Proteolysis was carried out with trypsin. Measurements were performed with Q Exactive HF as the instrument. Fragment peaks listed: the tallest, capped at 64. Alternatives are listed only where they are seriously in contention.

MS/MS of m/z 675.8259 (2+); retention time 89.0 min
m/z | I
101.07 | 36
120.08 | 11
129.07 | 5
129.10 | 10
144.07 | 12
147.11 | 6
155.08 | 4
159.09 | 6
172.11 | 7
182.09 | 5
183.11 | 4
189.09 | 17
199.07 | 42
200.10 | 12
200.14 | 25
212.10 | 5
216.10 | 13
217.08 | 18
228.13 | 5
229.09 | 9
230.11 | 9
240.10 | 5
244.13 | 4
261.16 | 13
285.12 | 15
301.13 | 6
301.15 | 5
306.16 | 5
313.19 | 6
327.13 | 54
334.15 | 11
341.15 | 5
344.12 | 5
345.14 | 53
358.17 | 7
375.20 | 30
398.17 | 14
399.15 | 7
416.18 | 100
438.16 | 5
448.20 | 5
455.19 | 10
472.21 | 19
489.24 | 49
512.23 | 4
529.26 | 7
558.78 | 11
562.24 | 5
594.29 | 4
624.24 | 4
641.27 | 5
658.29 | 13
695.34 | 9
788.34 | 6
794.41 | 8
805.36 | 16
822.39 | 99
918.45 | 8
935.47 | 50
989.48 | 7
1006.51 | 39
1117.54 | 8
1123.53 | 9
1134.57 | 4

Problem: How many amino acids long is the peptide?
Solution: A total of 11 residues.

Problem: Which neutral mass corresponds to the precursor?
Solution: 1349.637 Da; that is (m/z − 1.00728) times 2.

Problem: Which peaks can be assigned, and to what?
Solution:
  147.11 y1
  261.16 y2
  375.20 y3
  489.24 y4
  822.39 y6
  935.47 y7
  1006.51 y8
  1134.57 y9
  217.08 b2
  345.14 b3
  416.18 b4
  529.26 b5
  129.10 y1-H2O
  244.13 y2-NH3
  358.17 y3-NH3
  472.21 y4-NH3
  658.29 y5-NH3
  805.36 y6-NH3
  918.45 y7-NH3
  989.48 y8-NH3
  1117.54 y9-NH3
  199.07 b2-H2O
  327.13 b3-H2O
  398.17 b4-H2O
  399.15 b4-NH3
  512.23 b5-NH3
  189.09 a2
  172.11 int. QA-CO
  200.10 int. QA
  212.10 int. TQ-H2O
  229.09 int. NN
  230.11 int. TQ
  301.13 int. WN
  301.15 int. TQA
  306.16 int. FW-CO
  313.19 int. QAI
  334.15 int. FW
  448.20 int. FWN
  562.24 int. FWNN
  101.07 immonium Q
  120.08 immonium F
  159.09 immonium W

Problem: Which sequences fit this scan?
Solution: DTQAIFWNNNK
Confidence: 0.99

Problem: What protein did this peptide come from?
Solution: ATP-citrate synthase (ATP-citrate (Pro-S-)-lyase) (NAMH_0714, B9L917, Nautilia profundicola), residues 9 to 19.